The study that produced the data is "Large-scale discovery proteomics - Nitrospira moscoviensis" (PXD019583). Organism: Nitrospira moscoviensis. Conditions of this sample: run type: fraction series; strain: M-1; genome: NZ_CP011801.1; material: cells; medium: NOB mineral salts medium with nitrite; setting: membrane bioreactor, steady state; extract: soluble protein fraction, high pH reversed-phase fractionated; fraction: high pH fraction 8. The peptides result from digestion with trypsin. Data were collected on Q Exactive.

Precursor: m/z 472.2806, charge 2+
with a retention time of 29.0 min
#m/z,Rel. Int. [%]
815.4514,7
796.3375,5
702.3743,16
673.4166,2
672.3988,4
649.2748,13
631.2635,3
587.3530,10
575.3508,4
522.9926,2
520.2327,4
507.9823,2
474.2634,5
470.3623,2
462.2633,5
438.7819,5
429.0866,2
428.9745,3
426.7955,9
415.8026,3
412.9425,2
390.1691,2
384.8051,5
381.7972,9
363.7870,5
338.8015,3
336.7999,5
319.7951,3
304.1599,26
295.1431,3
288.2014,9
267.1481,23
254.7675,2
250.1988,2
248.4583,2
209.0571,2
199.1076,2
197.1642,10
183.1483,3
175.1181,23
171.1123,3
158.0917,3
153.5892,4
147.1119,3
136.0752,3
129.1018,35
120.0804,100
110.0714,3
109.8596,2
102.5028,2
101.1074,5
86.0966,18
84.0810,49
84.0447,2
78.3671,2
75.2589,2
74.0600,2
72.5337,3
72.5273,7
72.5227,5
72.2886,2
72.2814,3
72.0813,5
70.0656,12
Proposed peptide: KIDIGEIR - 99%
Mods: none
Molecular formula: C41H74N12O13
Calculated mass: 942.5498 Da
Mass error: -3.4 ppm
Matched intensity: 28%
Bond coverage: 6 of 7
From protein: AsmA domain-containing protein (NITMOv2_0201, A0A0K2G6P0)
Protein's organism: Nitrospira moscoviensis
Observed mass: 942.547 Da
Fragment matches: 84.0447 = immonium E-H2O; 84.0810 = immonium K-NH3; 86.0966 = immonium L/I; 101.1074 = a1+; 158.0917 = y1-NH3+; 175.1181 = y1+; 288.2014 = y2+; 474.2634 = y4+; 587.3530 = y5+; 702.3743 = y6+; 815.4514 = y7+